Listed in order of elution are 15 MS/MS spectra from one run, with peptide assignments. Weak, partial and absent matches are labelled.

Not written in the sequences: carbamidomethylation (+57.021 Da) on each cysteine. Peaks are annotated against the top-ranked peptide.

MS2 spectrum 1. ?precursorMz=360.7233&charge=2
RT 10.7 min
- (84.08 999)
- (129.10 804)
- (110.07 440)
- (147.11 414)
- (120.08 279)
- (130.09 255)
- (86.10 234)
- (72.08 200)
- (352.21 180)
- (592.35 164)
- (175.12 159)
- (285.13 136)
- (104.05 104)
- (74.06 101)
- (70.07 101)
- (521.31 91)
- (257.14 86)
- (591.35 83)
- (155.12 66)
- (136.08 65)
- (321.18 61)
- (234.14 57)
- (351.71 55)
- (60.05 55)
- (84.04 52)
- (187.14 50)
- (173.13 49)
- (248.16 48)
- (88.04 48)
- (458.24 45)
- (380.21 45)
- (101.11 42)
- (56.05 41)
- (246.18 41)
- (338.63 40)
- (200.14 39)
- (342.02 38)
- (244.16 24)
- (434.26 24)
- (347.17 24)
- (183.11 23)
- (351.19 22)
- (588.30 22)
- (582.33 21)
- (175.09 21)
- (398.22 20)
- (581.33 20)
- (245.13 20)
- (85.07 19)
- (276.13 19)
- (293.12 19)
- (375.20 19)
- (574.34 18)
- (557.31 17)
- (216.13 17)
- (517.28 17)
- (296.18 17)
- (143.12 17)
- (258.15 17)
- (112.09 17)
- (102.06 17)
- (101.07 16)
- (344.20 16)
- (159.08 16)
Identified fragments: 72.08 [imm(V)], 84.08 [imm(K-NH3)], 101.11 [a1], 120.08 [imm(F)], 129.10 [y1-H2O], 130.09 [y1-NH3], 147.11 [y1], 183.11 [b2-NH3], 200.14 [b2], 246.18 [y2], 276.13 [int AGF], 347.17 [int AAGF], 352.21 [precursor-NH3++], 375.20 [int AGFV], 458.24 [b5-NH3], 521.31 [y5], 557.31 [b6-NH3], 574.34 [b6], 592.35 [y6]
Call: KAAGFVK [0.55]; or none of these [0.45]
Observed mass: 719.432 Da

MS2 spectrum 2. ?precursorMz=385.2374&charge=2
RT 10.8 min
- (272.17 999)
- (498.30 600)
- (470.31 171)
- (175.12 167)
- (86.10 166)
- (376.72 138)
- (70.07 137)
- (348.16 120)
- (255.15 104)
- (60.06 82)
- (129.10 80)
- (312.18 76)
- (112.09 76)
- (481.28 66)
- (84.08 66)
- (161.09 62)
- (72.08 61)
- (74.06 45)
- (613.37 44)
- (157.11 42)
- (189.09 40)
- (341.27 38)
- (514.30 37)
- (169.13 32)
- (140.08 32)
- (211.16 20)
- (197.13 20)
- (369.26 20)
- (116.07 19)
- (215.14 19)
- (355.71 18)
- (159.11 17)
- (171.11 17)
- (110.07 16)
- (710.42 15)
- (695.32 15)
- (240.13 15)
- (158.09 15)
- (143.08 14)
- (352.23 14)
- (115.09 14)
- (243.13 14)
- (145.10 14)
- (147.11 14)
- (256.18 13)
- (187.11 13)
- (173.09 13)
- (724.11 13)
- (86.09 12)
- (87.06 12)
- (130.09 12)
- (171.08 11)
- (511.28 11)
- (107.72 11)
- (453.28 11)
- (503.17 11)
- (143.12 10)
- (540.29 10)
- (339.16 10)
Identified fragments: no ion series assigned
Call: unknown
Observed mass: 768.460 Da

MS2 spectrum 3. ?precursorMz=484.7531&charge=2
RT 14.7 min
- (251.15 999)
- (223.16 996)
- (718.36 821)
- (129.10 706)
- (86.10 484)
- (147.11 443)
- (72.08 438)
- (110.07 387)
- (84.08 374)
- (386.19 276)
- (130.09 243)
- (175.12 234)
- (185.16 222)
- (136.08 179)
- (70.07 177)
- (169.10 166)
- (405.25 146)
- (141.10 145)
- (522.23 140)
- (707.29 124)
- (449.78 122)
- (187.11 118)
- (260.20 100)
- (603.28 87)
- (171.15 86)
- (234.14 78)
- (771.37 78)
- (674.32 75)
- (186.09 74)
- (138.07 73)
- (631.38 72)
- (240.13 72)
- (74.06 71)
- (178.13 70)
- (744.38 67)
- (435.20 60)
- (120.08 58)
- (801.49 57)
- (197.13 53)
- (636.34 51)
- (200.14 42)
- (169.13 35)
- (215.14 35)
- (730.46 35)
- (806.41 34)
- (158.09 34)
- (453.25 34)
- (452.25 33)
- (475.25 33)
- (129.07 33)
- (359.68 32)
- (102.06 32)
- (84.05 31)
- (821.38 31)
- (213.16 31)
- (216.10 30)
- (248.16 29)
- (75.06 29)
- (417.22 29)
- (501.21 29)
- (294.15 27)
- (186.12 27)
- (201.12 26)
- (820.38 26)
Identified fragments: 70.07 [imm(P)], 72.08 [imm(V)], 84.08 [imm(K-NH3)], 86.10 [imm(L/I)], 110.07 [imm(H)], 129.10 [y1-H2O], 130.09 [y1-NH3], 147.11 [y1], 169.10 [int VS-H2O], 169.13 [int PV-CO], 187.11 [int VS], 197.13 [int PV], 200.14 [y2-H2O], 201.12 [y2-NH3], 223.16 [a2], 251.15 [b2], 359.68 [y7++], 435.20 [y4], 501.21 [int PVSGC], 522.23 [y5], 603.28 [y6-H2O], 718.36 [y7]
Call: HLPVSGCAK [0.55]; or none of these [0.45]
Observed mass: 967.492 Da

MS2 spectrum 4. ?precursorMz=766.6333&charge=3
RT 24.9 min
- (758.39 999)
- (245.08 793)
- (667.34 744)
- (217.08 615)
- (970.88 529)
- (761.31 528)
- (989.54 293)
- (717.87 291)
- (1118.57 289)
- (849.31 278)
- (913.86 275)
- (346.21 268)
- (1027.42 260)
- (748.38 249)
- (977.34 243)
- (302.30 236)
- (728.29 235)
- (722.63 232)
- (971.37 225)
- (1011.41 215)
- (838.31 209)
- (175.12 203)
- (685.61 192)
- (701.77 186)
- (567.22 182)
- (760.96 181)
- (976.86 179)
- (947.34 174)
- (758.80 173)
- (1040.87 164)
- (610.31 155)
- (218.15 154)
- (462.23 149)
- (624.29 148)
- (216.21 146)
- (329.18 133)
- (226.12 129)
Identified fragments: no ion series assigned
Call: unknown
Observed mass: 2296.878 Da

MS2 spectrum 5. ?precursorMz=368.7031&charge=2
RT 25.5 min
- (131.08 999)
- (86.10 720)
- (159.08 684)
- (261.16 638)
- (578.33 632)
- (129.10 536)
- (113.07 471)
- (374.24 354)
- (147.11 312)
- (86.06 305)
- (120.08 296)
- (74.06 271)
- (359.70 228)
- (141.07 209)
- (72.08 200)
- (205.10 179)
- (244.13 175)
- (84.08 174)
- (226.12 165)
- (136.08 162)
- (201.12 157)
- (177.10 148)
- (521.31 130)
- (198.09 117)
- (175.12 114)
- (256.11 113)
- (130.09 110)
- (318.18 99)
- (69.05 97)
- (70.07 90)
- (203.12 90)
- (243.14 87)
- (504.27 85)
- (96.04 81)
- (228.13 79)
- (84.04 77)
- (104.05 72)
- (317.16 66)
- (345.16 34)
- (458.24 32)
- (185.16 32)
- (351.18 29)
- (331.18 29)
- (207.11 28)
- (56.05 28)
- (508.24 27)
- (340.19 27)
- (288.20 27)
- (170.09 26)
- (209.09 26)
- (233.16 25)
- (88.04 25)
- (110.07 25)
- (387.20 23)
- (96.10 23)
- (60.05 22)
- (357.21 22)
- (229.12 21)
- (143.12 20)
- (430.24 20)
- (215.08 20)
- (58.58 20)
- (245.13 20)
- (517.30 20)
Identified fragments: 74.06 [imm(T)], 84.08 [imm(K-NH3)], 86.10 [imm(L/I)], 120.08 [imm(F)], 129.10 [y1-H2O], 130.09 [y1-NH3], 131.08 [a2], 141.07 [b2-H2O], 147.11 [y1], 159.08 [b2], 177.10 [int GF-CO], 198.09 [b3-H2O], 205.10 [int GF], 228.13 [int IN], 243.14 [y2-H2O], 244.13 [y2-NH3], 261.16 [y2], 318.18 [int GFI], 340.19 [y6++], 345.16 [b4-H2O], 357.21 [y3-NH3], 359.70 [precursor-H2O++], 374.24 [y3], 458.24 [b5-H2O], 521.31 [y4], 578.33 [y5]
Call: GTGFINK [0.95]
PTMs: none
Share of listed intensity explained: 72%
Observed mass: 735.392 Da

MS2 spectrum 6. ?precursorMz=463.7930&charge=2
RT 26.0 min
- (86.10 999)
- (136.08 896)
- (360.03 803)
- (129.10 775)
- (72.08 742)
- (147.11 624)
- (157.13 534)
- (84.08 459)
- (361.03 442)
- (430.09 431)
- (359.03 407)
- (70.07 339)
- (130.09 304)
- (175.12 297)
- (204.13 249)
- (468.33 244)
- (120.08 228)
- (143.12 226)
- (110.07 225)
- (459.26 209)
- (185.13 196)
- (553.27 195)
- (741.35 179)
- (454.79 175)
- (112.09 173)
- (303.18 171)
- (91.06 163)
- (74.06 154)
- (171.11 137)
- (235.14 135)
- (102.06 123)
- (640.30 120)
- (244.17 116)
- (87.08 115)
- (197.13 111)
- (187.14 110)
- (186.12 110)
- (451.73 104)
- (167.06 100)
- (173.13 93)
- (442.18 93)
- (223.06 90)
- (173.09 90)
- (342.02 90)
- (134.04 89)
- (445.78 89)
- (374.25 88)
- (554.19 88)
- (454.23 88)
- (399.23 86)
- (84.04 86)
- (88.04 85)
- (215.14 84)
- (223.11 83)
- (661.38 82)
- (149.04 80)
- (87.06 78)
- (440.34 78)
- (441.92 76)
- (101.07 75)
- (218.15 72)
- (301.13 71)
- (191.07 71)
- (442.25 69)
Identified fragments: 70.07 [imm(P)], 72.08 [imm(V)], 74.06 [imm(T)], 84.08 [imm(K-NH3)], 86.10 [imm(L/I)], 112.09 [imm(R-NH3)], 129.10 [y1-H2O], 130.09 [y1-NH3], 147.11 [y1], 173.09 [y4-NH3++], 186.12 [y2-H2O], 204.13 [y2], 440.34 [a4], 454.79 [precursor-H2O++], 459.26 [y5], 468.33 [b4]
Call: VRLVPGTGK [0.45]; or none of these [0.55]
Observed mass: 925.571 Da
Looks chimeric with: ALTSSYAGR/2 at m/z 463.24, with 175.12 [y1], 185.13 [b2], 303.18 [y3], 553.27 [y5], 640.30 [y6], 741.35 [y7]

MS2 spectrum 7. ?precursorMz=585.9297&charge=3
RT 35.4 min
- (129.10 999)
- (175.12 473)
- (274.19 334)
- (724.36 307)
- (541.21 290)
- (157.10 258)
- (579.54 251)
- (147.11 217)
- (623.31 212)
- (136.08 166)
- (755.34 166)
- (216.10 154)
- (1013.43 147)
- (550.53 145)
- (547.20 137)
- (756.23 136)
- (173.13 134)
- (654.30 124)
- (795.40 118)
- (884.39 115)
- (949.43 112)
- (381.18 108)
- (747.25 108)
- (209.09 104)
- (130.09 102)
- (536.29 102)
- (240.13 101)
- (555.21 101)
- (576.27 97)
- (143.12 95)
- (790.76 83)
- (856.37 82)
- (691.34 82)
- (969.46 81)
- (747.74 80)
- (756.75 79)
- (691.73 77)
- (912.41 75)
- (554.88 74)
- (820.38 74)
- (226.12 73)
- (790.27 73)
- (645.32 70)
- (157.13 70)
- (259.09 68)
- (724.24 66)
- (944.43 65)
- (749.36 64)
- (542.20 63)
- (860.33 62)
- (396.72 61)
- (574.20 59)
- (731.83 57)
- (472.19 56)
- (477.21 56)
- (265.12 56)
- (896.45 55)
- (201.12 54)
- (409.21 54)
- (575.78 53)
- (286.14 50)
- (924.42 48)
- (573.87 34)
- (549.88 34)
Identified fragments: 175.12 [y1], 216.10 [b2], 274.19 [y2], 472.19 [b9-H2O++], 536.29 [y4], 623.31 [y5], 724.36 [y6], 795.40 [y7], 860.33 [b8], 896.45 [y8]
Call: SQKDDNGDTATSFDVR [0.98]
PTMs: none
Share of listed intensity explained: 23%
Observed mass: 1754.767 Da

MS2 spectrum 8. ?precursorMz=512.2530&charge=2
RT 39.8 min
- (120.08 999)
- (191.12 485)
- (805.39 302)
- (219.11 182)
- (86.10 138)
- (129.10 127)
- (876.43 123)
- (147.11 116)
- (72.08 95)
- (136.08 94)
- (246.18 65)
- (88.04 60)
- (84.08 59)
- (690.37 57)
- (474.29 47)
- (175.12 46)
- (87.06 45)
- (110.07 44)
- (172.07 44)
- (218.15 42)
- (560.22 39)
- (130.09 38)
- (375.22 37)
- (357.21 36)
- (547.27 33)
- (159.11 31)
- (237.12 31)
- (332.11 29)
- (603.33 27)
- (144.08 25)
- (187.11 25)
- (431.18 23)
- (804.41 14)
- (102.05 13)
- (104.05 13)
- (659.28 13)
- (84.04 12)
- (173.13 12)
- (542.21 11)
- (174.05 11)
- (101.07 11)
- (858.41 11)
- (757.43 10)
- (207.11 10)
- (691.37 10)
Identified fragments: no ion series assigned
Call: no peptide assigned
Observed mass: 1022.491 Da

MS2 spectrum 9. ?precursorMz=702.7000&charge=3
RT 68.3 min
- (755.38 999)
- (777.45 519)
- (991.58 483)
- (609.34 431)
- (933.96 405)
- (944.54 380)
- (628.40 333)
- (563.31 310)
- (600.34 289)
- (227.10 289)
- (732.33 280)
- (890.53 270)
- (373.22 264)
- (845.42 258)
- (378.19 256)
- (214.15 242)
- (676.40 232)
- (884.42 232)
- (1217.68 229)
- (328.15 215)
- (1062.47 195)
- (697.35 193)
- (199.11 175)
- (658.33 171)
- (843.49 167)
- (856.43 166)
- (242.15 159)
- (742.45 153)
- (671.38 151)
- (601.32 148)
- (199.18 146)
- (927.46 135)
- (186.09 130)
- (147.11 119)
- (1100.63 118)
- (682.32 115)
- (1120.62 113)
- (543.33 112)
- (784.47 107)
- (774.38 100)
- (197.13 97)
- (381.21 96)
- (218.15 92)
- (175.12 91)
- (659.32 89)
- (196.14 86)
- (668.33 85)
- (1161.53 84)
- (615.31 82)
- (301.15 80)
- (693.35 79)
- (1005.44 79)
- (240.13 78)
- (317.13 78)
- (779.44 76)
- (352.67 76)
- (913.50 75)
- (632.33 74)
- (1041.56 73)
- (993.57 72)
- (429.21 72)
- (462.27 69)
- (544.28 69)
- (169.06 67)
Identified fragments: no ion series assigned
Call: no confident match
Observed mass: 2105.078 Da
A peptide near this m/z would explain some peaks: KANDM[Oxidation]GVICGVTTNPSLIAK/3 at m/z 702.36, with 147.11 [y1], 218.15 [y2], 628.40 [y6], 732.33 [b7], 742.45 [y7], 843.49 [y8], 845.42 [b8], 944.54 [y9], 1005.44 [b9], 1062.47 [b10], 1100.63 [y11], 1161.53 [b11]

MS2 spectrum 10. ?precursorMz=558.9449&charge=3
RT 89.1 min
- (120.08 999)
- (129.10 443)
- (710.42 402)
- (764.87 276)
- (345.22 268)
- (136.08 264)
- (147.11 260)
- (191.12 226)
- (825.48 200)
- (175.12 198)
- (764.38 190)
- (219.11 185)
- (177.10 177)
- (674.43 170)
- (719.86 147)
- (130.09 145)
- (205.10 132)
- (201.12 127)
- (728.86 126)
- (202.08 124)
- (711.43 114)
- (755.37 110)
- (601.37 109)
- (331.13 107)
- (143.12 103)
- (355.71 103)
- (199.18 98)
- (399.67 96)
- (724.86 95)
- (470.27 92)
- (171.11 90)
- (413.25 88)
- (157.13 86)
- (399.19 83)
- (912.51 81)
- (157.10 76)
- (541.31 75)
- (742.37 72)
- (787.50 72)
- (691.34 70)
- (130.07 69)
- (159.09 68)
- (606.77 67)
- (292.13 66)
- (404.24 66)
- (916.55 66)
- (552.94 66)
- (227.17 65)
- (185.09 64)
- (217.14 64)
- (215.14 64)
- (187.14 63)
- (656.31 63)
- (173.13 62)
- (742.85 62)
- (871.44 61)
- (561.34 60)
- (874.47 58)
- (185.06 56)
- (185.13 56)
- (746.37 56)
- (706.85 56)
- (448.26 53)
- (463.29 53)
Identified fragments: no ion series assigned
Call: unknown
Observed mass: 1673.813 Da

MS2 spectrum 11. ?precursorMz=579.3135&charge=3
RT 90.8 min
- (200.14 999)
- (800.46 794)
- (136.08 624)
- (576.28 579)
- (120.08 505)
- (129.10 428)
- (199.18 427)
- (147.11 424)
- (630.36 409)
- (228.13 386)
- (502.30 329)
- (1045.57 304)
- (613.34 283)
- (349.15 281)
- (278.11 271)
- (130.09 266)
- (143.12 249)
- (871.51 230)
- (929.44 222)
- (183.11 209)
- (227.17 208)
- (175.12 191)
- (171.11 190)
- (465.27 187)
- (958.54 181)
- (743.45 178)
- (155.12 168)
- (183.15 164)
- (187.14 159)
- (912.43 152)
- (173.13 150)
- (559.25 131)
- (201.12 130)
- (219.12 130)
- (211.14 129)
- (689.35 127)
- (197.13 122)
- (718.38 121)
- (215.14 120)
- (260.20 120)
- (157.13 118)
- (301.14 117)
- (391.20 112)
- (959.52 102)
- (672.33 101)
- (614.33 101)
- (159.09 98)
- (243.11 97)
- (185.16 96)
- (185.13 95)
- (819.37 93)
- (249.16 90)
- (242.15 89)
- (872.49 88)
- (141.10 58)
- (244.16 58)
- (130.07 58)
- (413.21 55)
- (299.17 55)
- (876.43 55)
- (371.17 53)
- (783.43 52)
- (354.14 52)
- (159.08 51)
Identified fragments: no ion series assigned
Call: no reliable match
Observed mass: 1734.919 Da

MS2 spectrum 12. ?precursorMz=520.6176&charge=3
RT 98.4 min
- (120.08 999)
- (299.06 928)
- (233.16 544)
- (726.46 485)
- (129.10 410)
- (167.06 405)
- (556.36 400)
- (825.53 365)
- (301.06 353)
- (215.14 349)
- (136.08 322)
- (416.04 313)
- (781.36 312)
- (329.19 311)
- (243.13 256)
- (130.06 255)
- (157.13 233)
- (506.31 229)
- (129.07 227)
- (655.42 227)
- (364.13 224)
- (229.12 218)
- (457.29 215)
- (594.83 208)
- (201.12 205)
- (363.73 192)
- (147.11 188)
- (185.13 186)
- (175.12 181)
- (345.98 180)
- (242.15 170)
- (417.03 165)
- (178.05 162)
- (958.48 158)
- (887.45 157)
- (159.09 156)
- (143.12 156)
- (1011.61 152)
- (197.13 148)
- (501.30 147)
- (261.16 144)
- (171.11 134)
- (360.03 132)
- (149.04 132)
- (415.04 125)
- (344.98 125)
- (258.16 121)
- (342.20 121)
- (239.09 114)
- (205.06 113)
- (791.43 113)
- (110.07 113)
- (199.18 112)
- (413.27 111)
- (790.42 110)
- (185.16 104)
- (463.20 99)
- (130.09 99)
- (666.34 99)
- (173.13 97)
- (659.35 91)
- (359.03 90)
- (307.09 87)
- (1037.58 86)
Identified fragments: 120.08 [imm(F)], 129.10 [y1-H2O], 130.09 [y1-NH3], 147.11 [y1], 233.16 [a2], 242.15 [y4-H2O++], 261.16 [b2], 501.30 [y4], 887.45 [y8], 958.48 [y9]
Call: FLDLLAGVDDPEKK [0.75]; or none of these [0.25]
Observed mass: 1558.831 Da

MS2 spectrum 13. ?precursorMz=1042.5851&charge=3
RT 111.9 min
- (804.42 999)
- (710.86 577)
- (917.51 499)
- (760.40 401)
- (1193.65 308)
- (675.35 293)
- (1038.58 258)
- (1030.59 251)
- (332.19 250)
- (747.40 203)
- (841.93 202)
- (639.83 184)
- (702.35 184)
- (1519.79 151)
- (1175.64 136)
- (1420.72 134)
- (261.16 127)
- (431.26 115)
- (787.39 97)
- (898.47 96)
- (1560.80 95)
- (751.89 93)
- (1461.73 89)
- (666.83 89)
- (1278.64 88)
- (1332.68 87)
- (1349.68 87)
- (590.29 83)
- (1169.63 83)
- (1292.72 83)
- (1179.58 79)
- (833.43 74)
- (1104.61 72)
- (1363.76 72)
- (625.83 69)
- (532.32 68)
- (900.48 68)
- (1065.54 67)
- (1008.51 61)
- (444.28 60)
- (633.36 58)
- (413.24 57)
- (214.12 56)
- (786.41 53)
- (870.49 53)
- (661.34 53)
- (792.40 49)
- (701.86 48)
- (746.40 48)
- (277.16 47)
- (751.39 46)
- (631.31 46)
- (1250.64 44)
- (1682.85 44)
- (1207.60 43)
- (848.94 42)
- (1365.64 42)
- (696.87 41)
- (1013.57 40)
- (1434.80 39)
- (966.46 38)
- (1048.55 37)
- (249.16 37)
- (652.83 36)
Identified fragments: no ion series assigned
Call: unassigned
Observed mass: 3124.733 Da

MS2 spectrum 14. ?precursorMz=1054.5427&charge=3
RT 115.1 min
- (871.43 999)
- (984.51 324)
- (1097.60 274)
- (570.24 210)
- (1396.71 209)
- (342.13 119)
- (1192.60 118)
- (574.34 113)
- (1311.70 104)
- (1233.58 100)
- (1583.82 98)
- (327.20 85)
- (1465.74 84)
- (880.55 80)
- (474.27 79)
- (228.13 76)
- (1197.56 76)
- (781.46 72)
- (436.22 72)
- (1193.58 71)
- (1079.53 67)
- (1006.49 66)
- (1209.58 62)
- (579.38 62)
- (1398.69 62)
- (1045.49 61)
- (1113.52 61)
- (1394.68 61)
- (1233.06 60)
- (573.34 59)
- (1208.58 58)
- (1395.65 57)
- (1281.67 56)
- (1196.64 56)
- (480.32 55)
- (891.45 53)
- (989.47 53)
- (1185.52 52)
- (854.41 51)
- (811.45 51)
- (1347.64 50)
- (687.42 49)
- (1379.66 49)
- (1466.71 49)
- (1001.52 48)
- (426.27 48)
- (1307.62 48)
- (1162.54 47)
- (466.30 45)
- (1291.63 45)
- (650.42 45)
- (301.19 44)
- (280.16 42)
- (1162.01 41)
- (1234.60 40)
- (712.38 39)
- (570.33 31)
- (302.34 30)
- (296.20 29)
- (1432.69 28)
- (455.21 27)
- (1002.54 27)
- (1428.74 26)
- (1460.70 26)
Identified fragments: 296.20 [int PVV], 342.13 [int PDE], 436.22 [y8++], 455.21 [int PDEI], 474.27 [y4], 480.32 [b5], 570.24 [int PDEID], 579.38 [b6], 650.42 [b7], 781.46 [b8], 854.41 [y8-NH3], 871.43 [y8], 880.55 [b9], 984.51 [y9], 1097.60 [y10], 1281.67 [b13], 1311.70 [y12], 1396.71 [b14]
Call: LGIPVVAMVDTNADPDEIDVIIPANDDAIR [0.90]
PTMs: none
Share of listed intensity explained: 52%
Observed mass: 3160.606 Da

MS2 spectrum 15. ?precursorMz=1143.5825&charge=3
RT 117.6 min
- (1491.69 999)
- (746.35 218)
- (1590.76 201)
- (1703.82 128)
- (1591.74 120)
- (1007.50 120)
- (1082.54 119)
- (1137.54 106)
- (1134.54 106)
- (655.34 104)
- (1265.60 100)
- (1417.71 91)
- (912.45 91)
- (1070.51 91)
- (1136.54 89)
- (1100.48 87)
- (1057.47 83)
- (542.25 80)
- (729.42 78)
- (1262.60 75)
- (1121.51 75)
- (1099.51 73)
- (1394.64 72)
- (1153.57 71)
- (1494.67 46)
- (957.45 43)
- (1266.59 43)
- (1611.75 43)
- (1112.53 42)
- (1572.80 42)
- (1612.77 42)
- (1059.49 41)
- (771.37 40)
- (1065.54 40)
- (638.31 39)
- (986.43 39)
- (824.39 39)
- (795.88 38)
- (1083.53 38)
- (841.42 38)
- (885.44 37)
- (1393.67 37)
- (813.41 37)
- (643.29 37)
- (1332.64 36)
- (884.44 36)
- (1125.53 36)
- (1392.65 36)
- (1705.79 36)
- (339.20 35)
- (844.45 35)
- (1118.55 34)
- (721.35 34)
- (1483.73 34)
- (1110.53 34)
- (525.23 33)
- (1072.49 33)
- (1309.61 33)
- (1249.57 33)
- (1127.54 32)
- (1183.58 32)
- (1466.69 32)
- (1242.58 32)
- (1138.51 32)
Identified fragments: no ion series assigned
Call: no peptide assigned
Observed mass: 3427.726 Da

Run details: Protease used: trypsin.